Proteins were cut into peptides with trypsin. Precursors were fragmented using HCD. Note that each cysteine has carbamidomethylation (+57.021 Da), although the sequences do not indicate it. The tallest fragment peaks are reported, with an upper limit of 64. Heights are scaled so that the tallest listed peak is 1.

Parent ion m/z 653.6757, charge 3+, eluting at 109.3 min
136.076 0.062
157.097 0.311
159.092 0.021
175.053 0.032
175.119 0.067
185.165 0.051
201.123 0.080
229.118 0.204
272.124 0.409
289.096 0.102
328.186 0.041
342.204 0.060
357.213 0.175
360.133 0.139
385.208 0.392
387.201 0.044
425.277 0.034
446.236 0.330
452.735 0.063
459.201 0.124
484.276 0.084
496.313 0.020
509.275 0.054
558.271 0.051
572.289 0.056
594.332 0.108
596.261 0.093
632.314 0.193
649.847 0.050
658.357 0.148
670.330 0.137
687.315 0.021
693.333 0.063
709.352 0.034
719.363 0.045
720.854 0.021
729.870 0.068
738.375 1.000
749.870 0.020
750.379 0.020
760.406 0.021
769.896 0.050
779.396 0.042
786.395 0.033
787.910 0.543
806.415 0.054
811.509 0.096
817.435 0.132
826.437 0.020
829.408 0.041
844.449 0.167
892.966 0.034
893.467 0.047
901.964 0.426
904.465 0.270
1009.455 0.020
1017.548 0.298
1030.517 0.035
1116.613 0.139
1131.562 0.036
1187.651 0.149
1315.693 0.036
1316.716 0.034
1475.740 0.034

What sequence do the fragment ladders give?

A neutral mass of 1958.005 Da follows from the precursor at m/z 653.6757 with charge 3+.

y ions in order from the C-terminus, measured from water plus a proton (19.018):
y1 175.119: +156.101 = R
y(n) 446.236: +271.117 = perhaps D + R (order unknown)
y(n) 632.314: +186.078 = W
y(n) 760.406: +128.092 = K
y(n) 817.435: +57.029 = G
y(n) 904.465: +87.030 = S
y(n) 1017.548: +113.083 = L/I
y(n) 1116.613: +99.065 = V
y(n) 1187.651: +71.038 = A
y(n) 1475.740: +288.089 = perhaps C(+57.02) + Q (order unknown)
The last y ion falls 483.27 short of MH+, which corresponds to residues not identified by this step

With a proton (1.007) as the starting point, the b ladder from the N-terminus reads:
b(n) 157.097: +156.090 = perhaps R, or G + V (order unknown)
b(n) 272.124: +115.027 = D
b(n) 385.208: +113.084 = L/I
b(n) 484.276: +99.068 = V

Reading, N- to C-terminus: <gap 156.090>DLV<gap 288.089>AVLSGKW<gap 271.117>R (unresolved stretches are given as masses). Each L may be isoleucine.

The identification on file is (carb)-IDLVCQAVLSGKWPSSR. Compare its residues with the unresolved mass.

- (carb)-I: calculated 156.090, observed 156.090
- C(cam)Q: calculated 288.089, observed 288.089
- PSS: calculated 271.117, observed 271.117
Whole peptide: calculated 1958.004 Da, measured 1958.005.

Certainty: secure
Ions assigned: y1 at 175.12, y4 at 446.24, y5 at 632.31, y6 at 760.41, y7 at 817.44, y8 at 904.47, y8²⁺ at 452.74, y9 at 1017.55, y9²⁺ at 509.28, y10 at 1116.61, y11 at 1187.65, y11²⁺ at 594.33, y12²⁺ at 658.36, y13 at 1475.74, y13²⁺ at 738.38, y14²⁺ at 787.91, y15²⁺ at 844.45, y16²⁺ at 901.96, b1 at 157.10, b2 at 272.12, b3 at 385.21, b4 at 484.28, y12-NH3²⁺ at 649.85, y14-NH3²⁺ at 779.40, a3 at 357.21, internal-LS at 201.12, internal-DL at 229.12, internal-CQ at 289.10, internal-DLV at 328.19, internal-CQA at 360.13, internal-VCQA at 459.20, Imm-W at 159.09